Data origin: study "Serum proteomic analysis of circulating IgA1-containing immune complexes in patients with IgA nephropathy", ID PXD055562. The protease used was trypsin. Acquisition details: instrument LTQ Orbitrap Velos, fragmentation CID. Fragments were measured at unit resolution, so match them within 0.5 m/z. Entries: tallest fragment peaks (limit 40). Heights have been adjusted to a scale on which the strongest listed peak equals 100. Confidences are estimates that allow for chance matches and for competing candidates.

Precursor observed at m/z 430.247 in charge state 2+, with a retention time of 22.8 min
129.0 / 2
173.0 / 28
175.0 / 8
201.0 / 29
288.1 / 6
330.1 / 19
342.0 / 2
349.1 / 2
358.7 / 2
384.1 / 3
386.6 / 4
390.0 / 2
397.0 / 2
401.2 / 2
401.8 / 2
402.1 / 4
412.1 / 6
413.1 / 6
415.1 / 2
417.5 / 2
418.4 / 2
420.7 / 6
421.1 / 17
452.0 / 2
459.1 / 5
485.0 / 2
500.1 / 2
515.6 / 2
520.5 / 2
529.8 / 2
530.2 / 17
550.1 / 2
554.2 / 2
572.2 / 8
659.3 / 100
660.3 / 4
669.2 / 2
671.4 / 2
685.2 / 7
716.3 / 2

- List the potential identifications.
  SEILELR, almost certain

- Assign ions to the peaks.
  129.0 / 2 unassigned
173.0 / 28 unassigned
175.0 / 8 y1
201.0 / 29 unassigned
288.1 / 6 y2
330.1 / 19 b3
342.0 / 2 unassigned
349.1 / 2 unassigned
358.7 / 2 unassigned
384.1 / 3 unassigned
386.6 / 4 y6²⁺
390.0 / 2 unassigned
397.0 / 2 unassigned
401.2 / 2 unassigned
401.8 / 2 unassigned
402.1 / 4 unassigned
412.1 / 6 unassigned
413.1 / 6 unassigned
415.1 / 2 a4
417.5 / 2 unassigned
418.4 / 2 unassigned
420.7 / 6 unassigned
421.1 / 17 precursor-H2O²⁺
452.0 / 2 unassigned
459.1 / 5 unassigned
485.0 / 2 unassigned
500.1 / 2 unassigned
515.6 / 2 unassigned
520.5 / 2 unassigned
529.8 / 2 unassigned
530.2 / 17 y4
550.1 / 2 unassigned
554.2 / 2 unassigned
572.2 / 8 b5
659.3 / 100 unassigned
660.3 / 4 unassigned
669.2 / 2 unassigned
671.4 / 2 unassigned
685.2 / 7 b6
716.3 / 2 unassigned

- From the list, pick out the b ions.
  b3, b5 and b6.

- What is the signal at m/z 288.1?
  The peak at m/z 288.1 is y2: the last 2 residues (LR), charge 1+.